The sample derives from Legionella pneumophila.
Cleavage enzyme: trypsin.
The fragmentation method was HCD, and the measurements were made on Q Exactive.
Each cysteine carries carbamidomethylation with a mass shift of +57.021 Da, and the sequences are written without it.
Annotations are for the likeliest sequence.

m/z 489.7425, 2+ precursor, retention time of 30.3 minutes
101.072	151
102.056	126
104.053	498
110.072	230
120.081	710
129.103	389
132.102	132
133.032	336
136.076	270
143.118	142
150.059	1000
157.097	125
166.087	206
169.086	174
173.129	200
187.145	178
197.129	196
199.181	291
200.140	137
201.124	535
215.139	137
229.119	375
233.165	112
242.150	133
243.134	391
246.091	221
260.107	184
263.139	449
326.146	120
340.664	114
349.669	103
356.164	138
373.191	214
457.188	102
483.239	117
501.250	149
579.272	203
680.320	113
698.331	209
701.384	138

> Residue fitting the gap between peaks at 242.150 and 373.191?
Spacing 131.041 -> methionine (M), residue mass 131.040.

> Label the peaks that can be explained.
150.06 y1 | 242.15 b2 | 373.19 b3 | 501.25 b4 | 356.16 b3-NH3 | 483.24 b4-H2O | 698.33 b6-H2O | 101.07 a1 | 104.05 Imm-M

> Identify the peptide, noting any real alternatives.
1. QLMQQSIM - confident

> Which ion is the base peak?
Peak at m/z 150.059, assigned y1: the last residue (M), charge 1+.

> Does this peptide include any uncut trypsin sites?
None were missed.

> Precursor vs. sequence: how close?
m/z (calc) = 489.7410; error = +3.1 ppm.

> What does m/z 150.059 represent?
The ion y1 accounts for m/z 150.059: the last residue (M), charge 1+.